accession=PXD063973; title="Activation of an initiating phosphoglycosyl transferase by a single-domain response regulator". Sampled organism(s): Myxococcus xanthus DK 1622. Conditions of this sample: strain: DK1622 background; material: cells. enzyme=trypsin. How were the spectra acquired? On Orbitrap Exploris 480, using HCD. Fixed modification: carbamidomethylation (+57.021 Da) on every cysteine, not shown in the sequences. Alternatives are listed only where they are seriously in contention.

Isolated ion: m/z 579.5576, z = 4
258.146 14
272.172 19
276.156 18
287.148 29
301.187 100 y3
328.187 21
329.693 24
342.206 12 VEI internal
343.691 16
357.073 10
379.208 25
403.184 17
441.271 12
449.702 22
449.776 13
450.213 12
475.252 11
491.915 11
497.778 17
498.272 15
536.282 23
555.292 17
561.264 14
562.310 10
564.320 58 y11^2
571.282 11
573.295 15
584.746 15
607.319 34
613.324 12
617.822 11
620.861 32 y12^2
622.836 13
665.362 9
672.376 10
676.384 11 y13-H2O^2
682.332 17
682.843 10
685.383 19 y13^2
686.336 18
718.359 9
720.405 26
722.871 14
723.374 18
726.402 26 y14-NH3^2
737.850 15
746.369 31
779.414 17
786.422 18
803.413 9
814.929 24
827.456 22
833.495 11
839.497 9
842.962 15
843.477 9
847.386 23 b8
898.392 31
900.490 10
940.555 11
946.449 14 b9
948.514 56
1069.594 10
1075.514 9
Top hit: AGALEEFEVEIGATPHHIIPGK - high, 90%
Mods: none | Chemical formula: C105H163N27O32 | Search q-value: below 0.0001 | Source protein: Uncharacterized protein (MXAN_2098, Q1DAJ7) | Location: 85-106 | Taxon: Myxococcus xanthus | Precursor neutral mass: 2314.201 Da